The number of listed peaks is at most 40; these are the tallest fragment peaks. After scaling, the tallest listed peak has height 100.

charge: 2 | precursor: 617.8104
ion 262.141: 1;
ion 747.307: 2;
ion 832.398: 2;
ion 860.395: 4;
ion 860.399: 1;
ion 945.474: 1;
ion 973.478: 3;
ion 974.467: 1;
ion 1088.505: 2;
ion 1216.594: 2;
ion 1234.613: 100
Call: RGMEESGLIDK, leaning, 65%; else RGM[Oxidation]EEAGLIDK, doubtful, 25%
The fragments do not clearly separate these candidates.
Precursor neutral mass: 1233.606 Da
Fragment matches (best match): y2+ at 262.141 | b7+ at 747.307 | a8+ at 832.398 | b8+ at 860.395 | b9+ at 973.478 | b10+ at 1088.505 | precursor+ at 1234.613

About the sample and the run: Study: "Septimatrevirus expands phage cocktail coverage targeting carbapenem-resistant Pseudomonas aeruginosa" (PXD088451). Proteins were proteolysed with trypsin. Mass spectrometer used: timsTOF HT.